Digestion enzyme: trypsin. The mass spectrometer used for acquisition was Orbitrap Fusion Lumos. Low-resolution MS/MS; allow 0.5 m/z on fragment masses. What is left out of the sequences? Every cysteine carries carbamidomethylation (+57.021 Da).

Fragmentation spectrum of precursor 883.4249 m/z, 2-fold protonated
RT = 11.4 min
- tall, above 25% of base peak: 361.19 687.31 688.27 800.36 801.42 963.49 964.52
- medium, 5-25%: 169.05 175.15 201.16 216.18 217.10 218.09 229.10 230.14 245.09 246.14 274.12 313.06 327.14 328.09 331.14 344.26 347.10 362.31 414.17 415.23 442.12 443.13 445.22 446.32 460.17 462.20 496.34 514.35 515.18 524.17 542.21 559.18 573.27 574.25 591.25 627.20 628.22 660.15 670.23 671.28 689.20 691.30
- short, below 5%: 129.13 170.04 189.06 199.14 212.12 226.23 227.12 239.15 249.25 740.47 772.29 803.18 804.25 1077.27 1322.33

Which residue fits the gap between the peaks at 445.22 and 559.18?
The match is asparagine (N): gap 113.96, residue mass 114.04.

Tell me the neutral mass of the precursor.
A neutral mass of 1764.835 Da follows from (m/z − 1.00728) × 2.

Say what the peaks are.
175.15 y(1) +R; 274.12 y(2) +V; 361.19 y(3) +S; 687.31 y(6) +PND; 800.36 y(7) +I; 963.49 y(8) +Y; 229.10 b(2) +VE; 445.22 b(4) +DT; 559.18 b(5) +N; 573.27 y(5)-NH3; 670.23 y(6)-NH3; 212.12 b(2)-NH3; 327.14 b(3)-NH3; 542.21 b(5)-NH3; 201.16 a(2); 344.26 b(3) or y(3)-NH3; 362.31 y(3) M+1

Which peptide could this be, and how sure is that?
VEDTNMIYIPNDSVR, secure

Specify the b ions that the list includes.
b2, b4 and b5.

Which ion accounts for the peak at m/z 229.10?
m/z 229.10 corresponds to b(2), i.e. the first 2 residues (VE), charge 1+.